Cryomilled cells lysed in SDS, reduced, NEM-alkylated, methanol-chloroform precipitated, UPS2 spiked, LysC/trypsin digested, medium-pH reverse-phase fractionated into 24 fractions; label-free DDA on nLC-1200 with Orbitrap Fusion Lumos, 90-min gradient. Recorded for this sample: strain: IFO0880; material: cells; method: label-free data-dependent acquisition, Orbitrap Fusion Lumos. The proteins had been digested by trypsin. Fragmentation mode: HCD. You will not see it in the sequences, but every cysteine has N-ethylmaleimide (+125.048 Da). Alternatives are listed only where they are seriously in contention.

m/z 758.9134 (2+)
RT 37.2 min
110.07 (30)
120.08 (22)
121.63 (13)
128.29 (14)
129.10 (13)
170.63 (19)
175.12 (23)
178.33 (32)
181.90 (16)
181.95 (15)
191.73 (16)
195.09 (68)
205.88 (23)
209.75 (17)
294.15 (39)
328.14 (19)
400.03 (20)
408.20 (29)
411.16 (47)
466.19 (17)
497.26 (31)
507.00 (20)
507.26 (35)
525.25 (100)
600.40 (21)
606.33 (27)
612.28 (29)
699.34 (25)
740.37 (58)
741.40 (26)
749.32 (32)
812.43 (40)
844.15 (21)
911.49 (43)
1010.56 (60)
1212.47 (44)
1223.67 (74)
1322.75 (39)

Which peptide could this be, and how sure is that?
GHVNVVVIGHVDSGK, very strong, 99%

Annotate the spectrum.
110.07 [imm(H)], 129.10 [y1-H2O], 195.09 [b2], 294.15 [b3], 408.20 [b4], 507.26 [b5], 606.33 [b6], 699.34 [y7], 812.43 [y8], 911.49 [y9], 1010.56 [y10], 1223.67 [y12], 1322.75 [y13]

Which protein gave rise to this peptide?
Elongation factor 1-alpha (Rt10032_c19g6138, A0A511KP50, Rhodotorula toruloides), residues 6 to 20 (other genes whose proteins hold it: 3).